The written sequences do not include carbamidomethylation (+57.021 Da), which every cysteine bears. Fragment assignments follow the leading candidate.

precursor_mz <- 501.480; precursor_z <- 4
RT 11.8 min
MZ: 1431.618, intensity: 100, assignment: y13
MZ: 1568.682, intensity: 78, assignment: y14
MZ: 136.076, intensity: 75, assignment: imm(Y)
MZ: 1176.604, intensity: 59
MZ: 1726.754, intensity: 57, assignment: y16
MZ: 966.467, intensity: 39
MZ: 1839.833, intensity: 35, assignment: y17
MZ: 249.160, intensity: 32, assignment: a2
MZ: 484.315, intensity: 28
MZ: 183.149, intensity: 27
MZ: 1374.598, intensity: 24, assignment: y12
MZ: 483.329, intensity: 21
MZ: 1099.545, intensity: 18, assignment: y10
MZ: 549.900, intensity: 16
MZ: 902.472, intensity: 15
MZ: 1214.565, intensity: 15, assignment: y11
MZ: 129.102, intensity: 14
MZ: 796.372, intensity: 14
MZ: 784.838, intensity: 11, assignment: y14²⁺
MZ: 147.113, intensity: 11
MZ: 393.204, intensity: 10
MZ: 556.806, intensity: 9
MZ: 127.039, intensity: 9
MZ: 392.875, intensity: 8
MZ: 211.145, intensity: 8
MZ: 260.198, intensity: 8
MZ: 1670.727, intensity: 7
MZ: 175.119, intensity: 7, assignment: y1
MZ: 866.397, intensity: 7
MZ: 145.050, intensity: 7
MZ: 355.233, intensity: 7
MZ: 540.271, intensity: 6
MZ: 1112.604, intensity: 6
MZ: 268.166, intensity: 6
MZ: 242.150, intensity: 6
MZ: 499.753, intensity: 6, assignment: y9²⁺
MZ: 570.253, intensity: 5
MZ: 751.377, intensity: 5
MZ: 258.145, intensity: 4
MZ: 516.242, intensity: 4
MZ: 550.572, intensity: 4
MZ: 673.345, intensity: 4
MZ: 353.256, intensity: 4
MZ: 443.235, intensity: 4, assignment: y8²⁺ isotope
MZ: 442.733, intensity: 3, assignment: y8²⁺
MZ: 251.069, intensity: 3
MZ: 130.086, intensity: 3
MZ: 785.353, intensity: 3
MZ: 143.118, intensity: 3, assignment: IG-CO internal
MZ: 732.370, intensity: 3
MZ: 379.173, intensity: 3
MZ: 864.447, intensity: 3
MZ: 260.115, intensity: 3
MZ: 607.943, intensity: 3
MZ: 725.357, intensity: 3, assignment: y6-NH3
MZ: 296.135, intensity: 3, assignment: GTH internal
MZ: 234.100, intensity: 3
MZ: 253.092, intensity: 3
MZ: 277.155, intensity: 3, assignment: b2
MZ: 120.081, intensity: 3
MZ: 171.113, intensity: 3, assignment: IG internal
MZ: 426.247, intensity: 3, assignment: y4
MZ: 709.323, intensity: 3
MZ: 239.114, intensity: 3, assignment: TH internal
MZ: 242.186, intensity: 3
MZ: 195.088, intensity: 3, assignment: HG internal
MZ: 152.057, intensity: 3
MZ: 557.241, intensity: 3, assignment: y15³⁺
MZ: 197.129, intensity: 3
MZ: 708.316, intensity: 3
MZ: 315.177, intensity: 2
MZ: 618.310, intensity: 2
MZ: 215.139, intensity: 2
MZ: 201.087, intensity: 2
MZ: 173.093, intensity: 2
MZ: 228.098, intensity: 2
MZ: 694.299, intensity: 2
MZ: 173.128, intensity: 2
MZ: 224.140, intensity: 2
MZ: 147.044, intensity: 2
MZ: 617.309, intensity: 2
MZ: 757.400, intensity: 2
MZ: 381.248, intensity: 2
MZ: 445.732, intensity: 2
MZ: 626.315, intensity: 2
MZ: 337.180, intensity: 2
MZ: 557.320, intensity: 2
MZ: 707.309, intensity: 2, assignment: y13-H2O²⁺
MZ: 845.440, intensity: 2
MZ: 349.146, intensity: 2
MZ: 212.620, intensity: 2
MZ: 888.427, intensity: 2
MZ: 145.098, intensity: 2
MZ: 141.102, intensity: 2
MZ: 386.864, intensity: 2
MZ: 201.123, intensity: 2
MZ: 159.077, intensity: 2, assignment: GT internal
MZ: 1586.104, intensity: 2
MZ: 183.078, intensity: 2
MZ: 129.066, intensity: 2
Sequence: YIGTHGCDTNAACRPGPR [very high, 99%]
Monoisotopic mass: 2001.8898 Da
Intensity explained: 51%
Bond coverage: 12 of 17
Measured neutral mass: 2001.891 Da
Order not fixed by the main ion series: A11-R14, P15-P17

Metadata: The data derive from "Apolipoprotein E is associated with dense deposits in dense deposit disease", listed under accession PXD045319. The specimen is from Homo sapiens. The sample: material: laser-microdissected glomeruli (FFPE kidney biopsy). Peptides were produced with trypsin as the protease.